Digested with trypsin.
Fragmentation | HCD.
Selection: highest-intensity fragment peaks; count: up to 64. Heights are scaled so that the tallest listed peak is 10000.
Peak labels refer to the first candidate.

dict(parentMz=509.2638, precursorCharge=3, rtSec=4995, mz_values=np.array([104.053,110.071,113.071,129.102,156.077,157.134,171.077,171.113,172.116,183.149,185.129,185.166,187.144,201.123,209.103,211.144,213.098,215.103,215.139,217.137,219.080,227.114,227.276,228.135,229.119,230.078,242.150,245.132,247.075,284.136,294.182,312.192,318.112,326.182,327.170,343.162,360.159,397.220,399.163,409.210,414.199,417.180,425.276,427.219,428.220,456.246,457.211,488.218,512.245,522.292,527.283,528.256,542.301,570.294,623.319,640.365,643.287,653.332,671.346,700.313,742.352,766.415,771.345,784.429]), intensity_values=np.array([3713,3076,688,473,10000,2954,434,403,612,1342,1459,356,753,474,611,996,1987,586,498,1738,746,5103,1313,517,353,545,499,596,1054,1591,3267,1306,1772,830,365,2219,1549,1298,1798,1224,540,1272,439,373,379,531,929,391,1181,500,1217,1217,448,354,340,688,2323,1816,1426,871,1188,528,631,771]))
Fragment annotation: y1 +H = 156.077; y2 +A = 227.114; y3 +V = 326.182; y4 +A = 397.220; y5 +M = 528.256; y6 +D = 643.287; y7 +V = 742.352; y8++ +I = 428.220; b2 +ML = 245.132; b3 +D = 360.159; b4 +P = 457.211; b5 +L = 570.294; b6 +T = 671.346; b7 +I = 784.429; y2-H2O = 209.103; b6-H2O = 653.332; b7-H2O = 766.415; a2 = 217.137; a5 = 542.301; int. AV = 171.113; int. PL-CO = 183.149; int. LT-CO = 187.144; int. LD-CO = 201.123; int. PL = 211.144; int. VD = 215.103; int. LT = 215.139; int. DM-CO = 219.080; int. LD = 229.119; int. AVA = 242.150; int. DM = 247.075; int. PLT-H2O = 294.182; int. PLT = 312.192; int. DMA = 318.112; int. VDMA = 417.180; int. PLTI = 425.276; int. DPLT = 427.219; immonium M = 104.053; immonium H = 110.071
Proposed sequence: MLDPLTIVDMAVAH (confidence 99%)
Mods: none | Chemical formula: C67H112N16O20S2 | Matched intensity: 69% | Termini: one end was not made by the enzyme